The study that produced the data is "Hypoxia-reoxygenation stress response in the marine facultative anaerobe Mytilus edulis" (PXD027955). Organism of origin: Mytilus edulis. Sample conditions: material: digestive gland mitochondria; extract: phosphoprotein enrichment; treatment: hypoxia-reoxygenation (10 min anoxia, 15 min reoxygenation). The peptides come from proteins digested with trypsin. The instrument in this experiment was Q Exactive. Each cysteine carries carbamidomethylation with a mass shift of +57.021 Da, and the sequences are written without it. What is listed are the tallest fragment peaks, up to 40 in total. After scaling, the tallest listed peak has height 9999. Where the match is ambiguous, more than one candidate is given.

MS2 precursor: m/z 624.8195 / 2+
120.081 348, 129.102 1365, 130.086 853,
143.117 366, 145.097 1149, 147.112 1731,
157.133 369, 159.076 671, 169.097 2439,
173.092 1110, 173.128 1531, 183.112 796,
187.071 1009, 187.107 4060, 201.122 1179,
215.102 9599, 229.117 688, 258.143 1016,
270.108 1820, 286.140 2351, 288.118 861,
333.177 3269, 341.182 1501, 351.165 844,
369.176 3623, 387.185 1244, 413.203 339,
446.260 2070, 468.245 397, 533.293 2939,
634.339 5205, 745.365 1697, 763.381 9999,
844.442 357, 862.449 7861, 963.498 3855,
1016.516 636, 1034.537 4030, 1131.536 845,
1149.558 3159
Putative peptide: VDATVETSLGEK
Estimated confidence: 99%
Alternatives: nothing close
Modifications: none
Mass error: -0.1 ppm
Bonds covered: 10 of 11
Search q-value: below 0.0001
Precursor neutral mass: 1247.624 Da
Residues whose order the peaks leave open: G10-E11
Peak identities: 129.102 y1-H2O; 130.086 y1-NH3; 145.097 int. AT-CO; 147.112 y1; 159.076 int. DA-CO; 173.092 int. AT; 173.128 int. TV-CO; 183.112 int. TV-H2O; 187.071 int. DA; 187.107 a2; 201.122 int. TV; 215.102 b2; 229.117 int. VE; 258.143 a3; 270.108 int. DAT-H2O; 286.140 b3; 288.118 int. DAT; 333.177 y3; 369.176 b4-H2O; 387.185 b4; 446.260 y4; 468.245 b5-H2O; 533.293 y5; 634.339 y6; 745.365 y7-H2O; 763.381 y7; 844.442 y8-H2O; 862.449 y8; 963.498 y9; 1016.516 y10-H2O; 1034.537 y10; 1149.558 y11